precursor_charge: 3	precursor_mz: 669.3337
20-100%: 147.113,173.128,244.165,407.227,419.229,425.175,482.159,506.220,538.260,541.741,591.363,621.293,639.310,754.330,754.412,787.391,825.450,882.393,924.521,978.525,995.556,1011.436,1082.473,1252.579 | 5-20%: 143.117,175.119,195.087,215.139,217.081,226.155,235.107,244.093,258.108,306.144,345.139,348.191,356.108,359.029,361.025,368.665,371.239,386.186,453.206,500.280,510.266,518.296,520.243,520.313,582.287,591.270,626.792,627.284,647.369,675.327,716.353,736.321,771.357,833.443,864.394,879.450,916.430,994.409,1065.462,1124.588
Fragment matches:
147.113	y1
244.165	y2
407.227	y3
520.313	y4
754.412	y6
825.450	y7
924.521	y8
995.556	y9
1124.588	y10
195.087	b2
425.175	b4
538.260	b5
639.310	b6
754.330	b7
882.393	b8
1011.436	b9
506.220	b9 2+
1082.473	b10
541.741	b10 2+
591.270	b11 2+
1252.579	b12
626.792	b12 2+
226.155	y2-H2O
978.525	y9-NH3
621.293	b6-H2O
736.321	b7-H2O
368.665	b7-H2O 2+
994.409	b9-NH3
510.266	a5
217.081	int. TD
235.107	int. AY
244.093	int. DQ
258.108	int. QE
306.144	int. AYA
345.139	int. TDQ
348.191	int. YAL
419.229	int. AYAL
Best hit: HGTEITDQEAVAYALYPK [high]
PTMs: none; Calculated mass: 2004.9793 Da; Precursor mass error: -0.0 ppm; Matched intensity: 74%; From protein: Pyruvate carboxylase (BATR1942_05205, A0ABM5LVT0); Location: 967-984; Taxon: Bacillus atrophaeus; Residues whose order the peaks leave open: H1-G2, T3-E4, Y13-A14
Looks chimeric with: ITVLHADEVIEATDEPVR/3 at m/z 669.68, with y1 175.119, b2 215.139, y3 371.239, y4 500.280, y6 716.353, y7 787.391, b8 879.450, y8 916.430

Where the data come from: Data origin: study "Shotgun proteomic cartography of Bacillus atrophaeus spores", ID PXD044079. The sample under study is from Bacillus atrophaeus ATCC 9372. Recorded for this sample: strain: ATCC 9372; material: spores; extract: SDS-PAGE single band, trypsin digest. The enzyme used for digestion was trypsin. Measured on Q Exactive HF.